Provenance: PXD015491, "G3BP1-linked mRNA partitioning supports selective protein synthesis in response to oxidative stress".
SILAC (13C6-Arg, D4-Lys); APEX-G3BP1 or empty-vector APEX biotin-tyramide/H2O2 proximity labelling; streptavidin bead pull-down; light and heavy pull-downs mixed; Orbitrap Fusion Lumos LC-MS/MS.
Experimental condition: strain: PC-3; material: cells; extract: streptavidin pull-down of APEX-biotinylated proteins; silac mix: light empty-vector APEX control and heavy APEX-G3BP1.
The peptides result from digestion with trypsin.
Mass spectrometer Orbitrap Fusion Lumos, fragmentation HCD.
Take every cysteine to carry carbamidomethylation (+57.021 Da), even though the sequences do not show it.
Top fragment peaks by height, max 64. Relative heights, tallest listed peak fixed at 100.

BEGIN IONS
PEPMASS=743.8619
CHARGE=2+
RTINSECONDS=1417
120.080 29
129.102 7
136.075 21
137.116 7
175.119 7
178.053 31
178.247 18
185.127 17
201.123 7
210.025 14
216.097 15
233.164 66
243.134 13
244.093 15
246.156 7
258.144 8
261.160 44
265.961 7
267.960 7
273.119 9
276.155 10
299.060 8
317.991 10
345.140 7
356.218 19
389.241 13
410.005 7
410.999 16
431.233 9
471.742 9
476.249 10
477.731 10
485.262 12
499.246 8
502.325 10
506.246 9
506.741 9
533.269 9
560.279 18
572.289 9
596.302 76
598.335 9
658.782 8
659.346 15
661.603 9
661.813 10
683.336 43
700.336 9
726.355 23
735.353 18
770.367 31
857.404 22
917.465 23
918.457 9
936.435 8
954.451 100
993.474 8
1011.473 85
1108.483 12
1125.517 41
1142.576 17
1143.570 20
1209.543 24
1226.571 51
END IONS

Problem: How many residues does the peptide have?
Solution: Its length is 14 residues.

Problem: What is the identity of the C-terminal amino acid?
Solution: Residue: arginine (R).

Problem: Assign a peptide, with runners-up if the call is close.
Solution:
  FLTNGPSSSPGQER[+10.0083] 0.99

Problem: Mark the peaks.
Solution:
185.13	y1
499.25	y4
596.30	y5
683.34	y6
770.37	y7
857.40	y8
954.45	y9
477.73	y9++
1011.47	y10
506.25	y10++
1125.52	y11
1226.57	y12
261.16	b2
476.25	b4
533.27	b5
936.44	y9-H2O
993.47	y10-H2O
1108.48	y11-NH3
1209.54	y12-NH3
661.81	y13-NH3++
700.34	b7-NH3
233.16	a2
735.35	p-NH3++
216.10	internal-TN
273.12	internal-TNG
120.08	imm F